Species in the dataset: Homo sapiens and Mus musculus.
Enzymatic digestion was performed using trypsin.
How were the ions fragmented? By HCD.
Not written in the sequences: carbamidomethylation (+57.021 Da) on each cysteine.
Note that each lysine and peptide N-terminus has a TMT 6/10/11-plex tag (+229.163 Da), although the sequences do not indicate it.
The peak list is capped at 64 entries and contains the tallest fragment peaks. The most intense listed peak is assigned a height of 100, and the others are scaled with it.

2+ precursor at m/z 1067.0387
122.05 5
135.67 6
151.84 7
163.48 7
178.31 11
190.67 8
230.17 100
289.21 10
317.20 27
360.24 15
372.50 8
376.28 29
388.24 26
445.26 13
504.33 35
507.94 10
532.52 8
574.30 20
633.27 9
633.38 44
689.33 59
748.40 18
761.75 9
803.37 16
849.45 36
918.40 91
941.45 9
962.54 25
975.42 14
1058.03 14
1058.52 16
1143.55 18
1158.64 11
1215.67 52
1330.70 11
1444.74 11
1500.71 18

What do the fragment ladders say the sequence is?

The neutral mass is 2132.063 Da for the 2+ precursor at m/z 1067.0387.

In the y series, reading runs from the C-terminus and begins at water plus a proton (19.018):
y1 376.28: +357.26 = K(+229.16)
y2 504.33: +128.05 = Q
y3 633.38: +129.05 = E
y4 748.40: +115.02 = D
y5 849.45: +101.05 = T
y6 962.54: +113.09 = L/I
y(n) 1158.64: +196.10 = residues not identified by this step
y(n) 1215.67: +57.03 = G
y(n) 1330.70: +115.03 = D
y(n) 1444.74: +114.04 = N
Step from the last y ion to MH+: 688.33 = residues not identified by this step

b ladder, read from the N-terminal end, beginning with a proton (1.007):
b1 317.20: +316.19 = S with the terminal +229.16
b2 388.24: +71.04 = A
b3 445.26: +57.02 = G
b4 574.30: +129.04 = E
b5 689.33: +115.03 = D
b6 803.37: +114.04 = N
b7 918.40: +115.03 = D
b8 975.42: +57.02 = G
b(n) 1500.71: +525.29 = residues not identified by this step
From the last b ion to the whole peptide (MH+, less water): 614.35 = residues not identified by this step

Putting the steps together: SAGEDNDG{196.10}LTDEQK. This is not a full sequence. Mass does not tell L from I, so L stands for either.

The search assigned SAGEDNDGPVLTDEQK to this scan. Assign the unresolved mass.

PV weighs 196.121, for the gap of 196.10.
Peptide mass: 2132.064 Da (calculated).

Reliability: very strong, 99%
Marked peaks:
y1 376.28
y2 504.33
y3 633.38
y4 748.40
y5 849.45
y6 962.54
y8 1158.64
y9 1215.67
y10 1330.70
y11 1444.74
b1 317.20
b2 388.24
b3 445.26
b4 574.30
b5 689.33
b6 803.37
b7 918.40
b8 975.42
b13 1500.71
a1 289.21
a2 360.24
parent-18(2+) 1058.03
parent-17(2+) 1058.52
tag ion 230.17